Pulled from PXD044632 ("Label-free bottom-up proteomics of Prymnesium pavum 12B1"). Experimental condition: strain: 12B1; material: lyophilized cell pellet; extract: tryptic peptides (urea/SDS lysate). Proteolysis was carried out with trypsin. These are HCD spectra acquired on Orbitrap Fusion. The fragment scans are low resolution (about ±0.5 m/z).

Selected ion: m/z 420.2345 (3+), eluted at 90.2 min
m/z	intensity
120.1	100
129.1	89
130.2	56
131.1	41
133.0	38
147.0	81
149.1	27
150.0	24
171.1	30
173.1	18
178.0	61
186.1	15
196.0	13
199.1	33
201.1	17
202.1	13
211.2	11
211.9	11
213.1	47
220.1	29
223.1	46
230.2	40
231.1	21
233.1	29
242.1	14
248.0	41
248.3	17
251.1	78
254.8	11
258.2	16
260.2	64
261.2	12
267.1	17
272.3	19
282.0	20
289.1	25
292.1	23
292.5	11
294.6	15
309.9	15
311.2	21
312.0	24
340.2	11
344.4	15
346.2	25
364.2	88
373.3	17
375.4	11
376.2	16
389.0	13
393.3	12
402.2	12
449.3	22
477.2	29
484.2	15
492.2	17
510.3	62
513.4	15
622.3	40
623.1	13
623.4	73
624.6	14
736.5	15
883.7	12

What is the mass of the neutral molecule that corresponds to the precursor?
1257.682 Da, where the mass equals 3 times (m/z − 1.00728).

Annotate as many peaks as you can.
147.0  y1
260.2  y2
373.3  y3
510.3  y4
623.4  y5
736.5  y6
883.7  y7
248.0  b2
376.2  b3
375.4  b6²⁺
129.1  y1-H2O
220.1  a2
120.1  immonium F
624.6  y5 isotope

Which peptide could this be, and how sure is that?
SC[Carbamidomethyl]QFLLHLLK
Est. probability: 99%
Other possibilities: none

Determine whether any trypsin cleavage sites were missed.
There are none.

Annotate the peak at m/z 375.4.
m/z 375.4, ion b6²⁺, the first 6 residues (SCQFLL), charge 2+.